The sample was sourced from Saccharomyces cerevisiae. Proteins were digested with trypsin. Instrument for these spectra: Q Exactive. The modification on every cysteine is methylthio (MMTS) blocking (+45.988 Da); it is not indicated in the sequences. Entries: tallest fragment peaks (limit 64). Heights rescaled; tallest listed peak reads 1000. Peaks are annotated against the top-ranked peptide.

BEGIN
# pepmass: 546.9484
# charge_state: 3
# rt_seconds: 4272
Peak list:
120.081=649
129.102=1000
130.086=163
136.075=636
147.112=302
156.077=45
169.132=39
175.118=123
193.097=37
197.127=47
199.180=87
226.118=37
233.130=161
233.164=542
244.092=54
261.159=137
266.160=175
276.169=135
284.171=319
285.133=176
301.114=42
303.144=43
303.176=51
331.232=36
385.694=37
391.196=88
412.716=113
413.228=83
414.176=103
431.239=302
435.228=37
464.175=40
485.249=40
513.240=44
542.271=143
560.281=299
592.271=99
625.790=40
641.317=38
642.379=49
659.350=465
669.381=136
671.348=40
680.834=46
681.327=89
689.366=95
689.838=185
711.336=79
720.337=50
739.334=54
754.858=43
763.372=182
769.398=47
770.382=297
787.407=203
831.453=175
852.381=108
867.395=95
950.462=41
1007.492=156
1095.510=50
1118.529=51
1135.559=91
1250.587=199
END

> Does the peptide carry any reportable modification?
The answer is no.

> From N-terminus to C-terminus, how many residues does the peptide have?
Residue count: 13.

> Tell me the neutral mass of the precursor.
The expression (m/z − 1.00728) × 3 evaluates to 1637.823 Da.

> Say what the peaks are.
147.11 y(1) +K, 284.17 y(2) +H, 431.24 y(3) +F, 560.28 y(4) +E, 659.35 y(5) +V, 787.41 y(6) +Q, 950.46 y(7) +Y, 1007.49 y(8) +G, 1135.56 y(9) +Q, 1250.59 y(10) +D, 625.79 y(10)^2, 689.84 y(11)^2 +K, 763.37 y(12)^2 +F, 261.16 b(2) +IF, 689.37 b(6), 129.10 y(1)-H2O, 130.09 y(1)-NH3, 266.16 y(2)-H2O, 413.23 y(3)-H2O, 542.27 y(4)-H2O, 769.40 y(6)-H2O, 770.38 y(6)-NH3, 385.69 y(6)-NH3^2, 1118.53 y(9)-NH3, 680.83 y(11)-H2O^2, 681.33 y(11)-NH3^2, 754.86 y(12)-NH3^2, 671.35 b(6)-H2O, 233.16 a(2), 244.09 int. DQ, 276.17 int. FK, 285.13 int. FH, 301.11 int. DQG, 391.20 int. FKD, 414.18 int. EFH, 464.18 int. DQGY, 120.08 F immonium, 136.08 Y immonium

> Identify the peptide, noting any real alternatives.
IFKDQGYQVEFHK, 99%

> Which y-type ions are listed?
y1, y2, y3, y4, y5, y6, y7, y8, y9, y10, y11 and y12.

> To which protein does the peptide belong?
D-3-phosphoglycerate dehydrogenase 2 (SER33, P40510), residues 74 to 86.

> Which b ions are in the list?
b2 and b6.

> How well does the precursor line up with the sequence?
Using the theoretical m/z of 546.9473, one obtains an error of +1.9 ppm.